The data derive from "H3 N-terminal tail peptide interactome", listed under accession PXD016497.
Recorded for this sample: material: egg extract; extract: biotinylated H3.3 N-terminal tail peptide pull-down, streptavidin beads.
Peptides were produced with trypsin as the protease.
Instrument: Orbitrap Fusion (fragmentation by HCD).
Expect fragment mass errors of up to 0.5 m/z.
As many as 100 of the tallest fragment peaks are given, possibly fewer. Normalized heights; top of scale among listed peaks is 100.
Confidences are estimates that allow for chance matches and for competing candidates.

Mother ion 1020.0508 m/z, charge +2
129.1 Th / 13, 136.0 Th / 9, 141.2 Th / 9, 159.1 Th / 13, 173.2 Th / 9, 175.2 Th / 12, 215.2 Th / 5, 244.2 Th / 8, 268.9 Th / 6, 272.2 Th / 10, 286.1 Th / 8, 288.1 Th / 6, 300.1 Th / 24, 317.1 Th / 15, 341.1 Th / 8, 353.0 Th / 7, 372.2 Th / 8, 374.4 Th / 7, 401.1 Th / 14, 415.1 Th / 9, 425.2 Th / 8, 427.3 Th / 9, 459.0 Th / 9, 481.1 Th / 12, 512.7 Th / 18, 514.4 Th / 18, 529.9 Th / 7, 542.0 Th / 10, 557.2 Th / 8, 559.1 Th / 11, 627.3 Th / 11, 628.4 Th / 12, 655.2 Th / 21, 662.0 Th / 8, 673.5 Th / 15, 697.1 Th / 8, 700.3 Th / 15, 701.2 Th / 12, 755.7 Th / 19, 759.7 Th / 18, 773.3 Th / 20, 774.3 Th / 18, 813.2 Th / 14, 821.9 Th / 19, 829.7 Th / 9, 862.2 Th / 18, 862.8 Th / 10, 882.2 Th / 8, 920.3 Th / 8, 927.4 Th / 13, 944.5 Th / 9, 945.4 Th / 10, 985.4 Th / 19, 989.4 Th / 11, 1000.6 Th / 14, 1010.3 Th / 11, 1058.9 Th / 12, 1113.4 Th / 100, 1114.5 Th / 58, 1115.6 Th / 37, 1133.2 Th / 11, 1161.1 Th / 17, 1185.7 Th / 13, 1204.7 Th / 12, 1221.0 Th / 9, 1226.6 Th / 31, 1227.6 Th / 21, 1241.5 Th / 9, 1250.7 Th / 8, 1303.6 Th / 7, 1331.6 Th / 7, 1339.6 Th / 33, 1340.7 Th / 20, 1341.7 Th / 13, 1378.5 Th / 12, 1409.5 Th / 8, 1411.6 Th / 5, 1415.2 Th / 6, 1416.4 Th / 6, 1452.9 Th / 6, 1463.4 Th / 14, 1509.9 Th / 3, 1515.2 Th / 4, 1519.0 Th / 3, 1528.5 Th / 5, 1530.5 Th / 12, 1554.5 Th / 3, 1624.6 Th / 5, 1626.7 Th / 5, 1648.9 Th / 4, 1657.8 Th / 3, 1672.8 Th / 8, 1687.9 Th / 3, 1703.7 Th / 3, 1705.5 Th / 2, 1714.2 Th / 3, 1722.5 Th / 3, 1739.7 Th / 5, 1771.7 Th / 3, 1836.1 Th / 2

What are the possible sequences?
LWDDGIILPQDSRNVIGK (0.99)

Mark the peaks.
317.1 y3, 773.3 y7, 1113.4 y10, 557.2 y10^2+, 1226.6 y11, 1339.6 y12, 1452.9 y13, 1509.9 y14, 300.1 b2, 415.1 b3, 700.3 b6, 272.2 a2, 559.1 a5, 813.2 b7 or y15^2+, 159.1 imm W, 1114.5 y10 isotope, 1227.6 y11 isotope, 1340.7 y12 isotope

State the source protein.
methylcrotonoyl-CoA carboxylase (LOC108714206, A0A8J1MYD4), residues 532 to 549; the same sequence is also encoded elsewhere (other genes: 1).